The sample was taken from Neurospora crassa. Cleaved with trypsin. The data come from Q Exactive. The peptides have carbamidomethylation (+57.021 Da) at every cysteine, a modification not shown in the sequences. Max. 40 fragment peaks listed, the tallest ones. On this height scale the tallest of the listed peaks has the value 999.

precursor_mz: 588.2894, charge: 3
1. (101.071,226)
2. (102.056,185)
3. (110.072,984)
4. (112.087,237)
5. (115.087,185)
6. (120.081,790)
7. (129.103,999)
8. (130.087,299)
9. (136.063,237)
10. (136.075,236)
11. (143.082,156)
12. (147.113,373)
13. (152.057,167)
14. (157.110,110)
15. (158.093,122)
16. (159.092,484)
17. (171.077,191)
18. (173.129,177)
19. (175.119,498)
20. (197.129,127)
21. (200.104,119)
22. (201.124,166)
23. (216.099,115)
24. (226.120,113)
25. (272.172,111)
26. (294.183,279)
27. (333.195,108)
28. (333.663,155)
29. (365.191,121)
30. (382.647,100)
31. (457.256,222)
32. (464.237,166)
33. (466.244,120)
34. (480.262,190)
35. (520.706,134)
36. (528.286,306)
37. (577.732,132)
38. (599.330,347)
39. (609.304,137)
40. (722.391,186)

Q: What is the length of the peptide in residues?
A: Length: 14 residues.

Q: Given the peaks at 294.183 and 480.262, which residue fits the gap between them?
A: The residue mass of tryptophan (W) is 186.079, which matches the gap of 186.079.

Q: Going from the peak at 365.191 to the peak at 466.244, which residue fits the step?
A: The spacing comes out at 101.053. That corresponds to threonine (T), residue mass 101.048.

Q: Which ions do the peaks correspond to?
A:
y1	147.113
y2	294.183
y3	480.262
y4	609.304
y5	722.391
b3	365.191
b4	466.244
y1-H2O	129.103
y1-NH3	130.087
Imm-Q	101.071
Imm-E	102.056
Imm-H	110.072
Imm-F	120.081
Imm-W	159.092

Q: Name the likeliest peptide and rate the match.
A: LNHTFNDAQIEWFK - very high, 99%

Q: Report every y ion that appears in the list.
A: y1, y2, y3, y4 and y5.

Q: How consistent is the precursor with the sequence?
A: Theoretical m/z = 588.2898, thus error = -0.6 ppm.

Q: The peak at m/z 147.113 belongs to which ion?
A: That peak, m/z 147.113, is y1: the last residue (K), charge 1+.

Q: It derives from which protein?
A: Aconitate hydratase, mitochondrial (tca-3, Q7S4W0), residues 757 to 770.